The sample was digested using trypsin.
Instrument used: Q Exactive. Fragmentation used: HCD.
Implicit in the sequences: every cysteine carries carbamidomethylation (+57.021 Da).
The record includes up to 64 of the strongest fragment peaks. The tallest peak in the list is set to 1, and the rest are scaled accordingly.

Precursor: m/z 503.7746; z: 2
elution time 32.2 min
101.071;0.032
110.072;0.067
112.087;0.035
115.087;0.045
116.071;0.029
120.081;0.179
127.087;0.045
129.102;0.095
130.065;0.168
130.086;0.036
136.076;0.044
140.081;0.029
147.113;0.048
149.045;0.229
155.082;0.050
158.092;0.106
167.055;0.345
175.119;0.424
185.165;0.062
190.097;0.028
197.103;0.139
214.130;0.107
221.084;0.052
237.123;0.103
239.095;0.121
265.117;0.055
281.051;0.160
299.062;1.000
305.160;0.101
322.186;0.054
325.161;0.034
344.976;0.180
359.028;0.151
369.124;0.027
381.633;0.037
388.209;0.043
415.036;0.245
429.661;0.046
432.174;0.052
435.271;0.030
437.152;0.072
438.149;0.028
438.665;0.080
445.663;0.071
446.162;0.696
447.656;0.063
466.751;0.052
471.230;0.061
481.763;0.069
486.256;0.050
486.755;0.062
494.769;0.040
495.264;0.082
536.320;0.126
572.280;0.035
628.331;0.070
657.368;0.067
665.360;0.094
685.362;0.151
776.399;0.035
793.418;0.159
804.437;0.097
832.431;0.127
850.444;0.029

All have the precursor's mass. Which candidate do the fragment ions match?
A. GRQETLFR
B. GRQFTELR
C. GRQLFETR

Final answer: A, GRQETLFR. Matching the b and y ions to the spectrum gives 11 for A, 5 for B and 5 for C.

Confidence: 0.99
Peak identities: 175.119 y1, 120.081 F immonium, 793.418 y6, 685.362 b6, 197.103 b2-NH3, 832.431 b7, 536.320 y4, 214.130 b2, 158.092 y1-NH3, 305.160 y2-NH3, 804.437 a7, 665.360 y5, 495.264 precursor-NH3 2+, 657.368 a6, 471.230 b4, 322.186 y2, 466.751 y7-NH3 2+, 388.209 y6-H2O 2+, 494.769 precursor-H2O 2+, 572.280 b5, 776.399 y6-NH3, 112.087 R-NH3 immonium, 325.161 b3-NH3, 101.071 Q immonium, 435.271 y3